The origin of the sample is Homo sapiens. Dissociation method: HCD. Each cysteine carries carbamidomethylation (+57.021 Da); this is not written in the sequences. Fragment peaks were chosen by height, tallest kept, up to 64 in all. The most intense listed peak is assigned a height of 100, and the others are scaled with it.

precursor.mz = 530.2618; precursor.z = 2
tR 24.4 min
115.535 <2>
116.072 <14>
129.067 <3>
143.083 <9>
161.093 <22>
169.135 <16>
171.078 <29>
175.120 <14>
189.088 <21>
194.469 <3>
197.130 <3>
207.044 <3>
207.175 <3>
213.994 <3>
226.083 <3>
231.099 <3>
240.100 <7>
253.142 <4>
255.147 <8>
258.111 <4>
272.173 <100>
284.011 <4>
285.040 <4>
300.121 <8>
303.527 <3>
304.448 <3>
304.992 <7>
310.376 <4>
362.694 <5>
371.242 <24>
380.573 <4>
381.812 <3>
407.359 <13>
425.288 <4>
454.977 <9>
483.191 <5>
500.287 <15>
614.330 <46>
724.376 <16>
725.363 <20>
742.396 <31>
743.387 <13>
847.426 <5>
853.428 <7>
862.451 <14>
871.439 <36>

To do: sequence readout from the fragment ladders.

Neutral mass 1058.509 Da (precursor m/z 530.2618, 2+).

y series, read from the C-terminus, beginning at water plus a proton (19.018):
y1 175.120: +156.102 = R
y2 272.173: +97.053 = P
y3 371.242: +99.069 = V
y4 500.287: +129.045 = E
y5 614.330: +114.043 = N
y6 742.396: +128.066 = Q
y7 871.439: +129.043 = E
Subtract the last y ion from the whole peptide (MH+): 188.08 = maybe G + M, or S + T; order not shown

Together the steps give <188.08>EQNEVPR, with each open stretch written as its mass.

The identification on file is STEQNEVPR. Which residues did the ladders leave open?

ST accounts for the 188.08 gap (calc. 188.080).
The peptide's calculated mass is 1058.499 Da.

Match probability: 0.99
Ion assignments:
| m/z | ion |
|---|---|
| 161.093 | a(2) |
| 169.135 | int. VP-28 |
| 171.078 | b(2)-18 |
| 175.120 | y(1) |
| 189.088 | b(2) |
| 197.130 | int. VP |
| 231.099 | int. TE |
| 240.100 | int. EQ-18 |
| 255.147 | y(2)-17 |
| 258.111 | int. EQ |
| 272.173 | y(2) |
| 300.121 | b(3)-18 |
| 362.694 | y(6)-18^2+ |
| 371.242 | y(3) |
| 500.287 | y(4) |
| 614.330 | y(5) |
| 724.376 | y(6)-18 |
| 725.363 | y(6)-17 |
| 742.396 | y(6) |
| 853.428 | y(7)-18 |
| 871.439 | y(7) |